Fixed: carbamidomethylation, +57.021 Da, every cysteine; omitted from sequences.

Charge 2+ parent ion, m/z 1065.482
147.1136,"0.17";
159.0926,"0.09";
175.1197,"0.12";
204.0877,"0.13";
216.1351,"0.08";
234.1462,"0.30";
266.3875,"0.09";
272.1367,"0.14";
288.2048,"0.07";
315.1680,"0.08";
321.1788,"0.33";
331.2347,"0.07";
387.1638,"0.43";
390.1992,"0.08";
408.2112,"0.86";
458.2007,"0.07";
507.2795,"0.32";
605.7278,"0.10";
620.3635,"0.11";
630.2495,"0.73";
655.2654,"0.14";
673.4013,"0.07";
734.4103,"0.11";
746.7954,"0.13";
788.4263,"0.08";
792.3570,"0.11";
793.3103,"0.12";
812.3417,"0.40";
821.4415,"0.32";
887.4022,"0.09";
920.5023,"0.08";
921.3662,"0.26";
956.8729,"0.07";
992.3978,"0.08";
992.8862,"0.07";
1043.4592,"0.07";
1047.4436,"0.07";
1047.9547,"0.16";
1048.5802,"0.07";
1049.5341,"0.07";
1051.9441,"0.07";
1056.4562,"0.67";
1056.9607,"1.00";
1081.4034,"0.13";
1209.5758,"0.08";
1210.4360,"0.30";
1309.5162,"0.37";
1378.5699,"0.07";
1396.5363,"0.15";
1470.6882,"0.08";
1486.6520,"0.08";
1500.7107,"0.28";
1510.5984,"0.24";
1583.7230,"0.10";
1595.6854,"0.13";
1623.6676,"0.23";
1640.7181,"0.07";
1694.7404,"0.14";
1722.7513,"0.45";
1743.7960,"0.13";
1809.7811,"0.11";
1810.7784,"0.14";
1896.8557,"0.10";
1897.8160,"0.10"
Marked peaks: 147.11 y1 +K, 234.15 y2 +S, 321.18 y3 +S, 408.21 y4 +S, 507.28 y5 +V, 620.36 y6 +L, 734.41 y7 +N, 821.44 y8 +S, 920.50 y9 +V, 1209.58 y11 +CE, 1500.71 y13 +YQ, 1743.80 y16 +AGD, 272.14 b2 +RD, 387.16 b3 +D, 458.20 b4 +A, 630.25 b6 +GD, 793.31 b7 +Y, 921.37 b8 +Q, 1081.40 b9 +C, 1210.44 b10 +E, 605.73 b10^2+, 1309.52 b11 +V, 655.27 b11^2+, 1396.54 b12 +S, 1510.60 b13 +N, 1623.67 b14 +L, 812.34 b14^2+, 1722.75 b15 +V, 1809.78 b16 +S, 216.14 y2-18, 390.20 y4-18, 746.80 b13-18^2+, 1595.69 a14, 1694.74 a15, 1056.96 p-17^2+, 315.17 int. SNL, 1810.78 b16 isotope
ID: RDDAGDYQCEVSNLVSSSK [99%]
Modifications: only the fixed ones
Elemental formula: C85H136N26O36S
Calculated mass: 2128.9331 Da
Intensity explained: 76%
Bond coverage: 16 of 18
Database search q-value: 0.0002
Neutral mass: 2128.949 Da

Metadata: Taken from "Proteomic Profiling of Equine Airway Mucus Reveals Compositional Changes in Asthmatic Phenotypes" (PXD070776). Source organism: Equus caballus. Recorded for this sample: material: airway mucus from bronchoalveolar lavage fluid; extract: Alcian Blue precipitated mucus pellet, FASP tryptic digest. Peptides were produced with trypsin as the protease. The peptide ions were fragmented by HCD; the mass spectrometer was Q Exactive HF.